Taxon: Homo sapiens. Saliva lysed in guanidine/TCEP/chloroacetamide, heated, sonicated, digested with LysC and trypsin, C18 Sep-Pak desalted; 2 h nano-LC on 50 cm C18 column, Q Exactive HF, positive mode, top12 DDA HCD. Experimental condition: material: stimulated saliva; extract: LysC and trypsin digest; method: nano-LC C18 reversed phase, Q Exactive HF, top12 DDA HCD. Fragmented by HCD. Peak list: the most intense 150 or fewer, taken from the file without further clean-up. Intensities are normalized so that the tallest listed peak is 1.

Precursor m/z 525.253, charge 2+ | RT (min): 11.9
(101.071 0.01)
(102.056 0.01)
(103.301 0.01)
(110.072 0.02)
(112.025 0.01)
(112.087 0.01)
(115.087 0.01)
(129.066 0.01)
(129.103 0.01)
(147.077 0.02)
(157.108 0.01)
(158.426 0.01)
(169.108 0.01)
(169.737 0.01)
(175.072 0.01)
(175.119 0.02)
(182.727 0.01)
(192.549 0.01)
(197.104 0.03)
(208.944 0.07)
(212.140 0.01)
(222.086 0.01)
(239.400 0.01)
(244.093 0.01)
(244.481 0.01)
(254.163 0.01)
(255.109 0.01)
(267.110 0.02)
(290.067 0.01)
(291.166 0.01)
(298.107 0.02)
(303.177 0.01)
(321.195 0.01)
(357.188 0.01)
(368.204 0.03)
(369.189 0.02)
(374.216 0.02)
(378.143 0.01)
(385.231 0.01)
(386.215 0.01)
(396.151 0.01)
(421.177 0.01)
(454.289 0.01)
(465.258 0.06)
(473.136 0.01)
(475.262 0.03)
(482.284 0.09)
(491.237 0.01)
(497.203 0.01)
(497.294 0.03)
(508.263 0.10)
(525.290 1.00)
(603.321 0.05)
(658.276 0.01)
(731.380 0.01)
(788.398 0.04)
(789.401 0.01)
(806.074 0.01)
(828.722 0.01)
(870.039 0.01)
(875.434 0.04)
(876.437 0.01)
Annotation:
y1 +R: 175.119
y2 +Q: 303.177
y3 +A: 374.216
y4 +T: 475.262
y5 +Q: 603.321
y6 +Q: 731.380
y7 +G: 788.398
y8 +S: 875.434
b2 +SS: 175.072
y1-H2O: 157.108
y3-NH3: 357.188
b3-H2O: 244.093
b7-H2O: 658.276
a2: 147.077
imm(Q): 101.071
imm(R-NH3): 112.087
y7 13C: 789.401
y8 13C: 876.437
Top candidate: SSSGQQTAQR
Est. probability: 99%
Other possibilities: none
Calculated monoisotopic mass: 1048.4897 Da; Protein: Complement C3 (C3, P01024); Location: 648-657; Taxon: Homo sapiens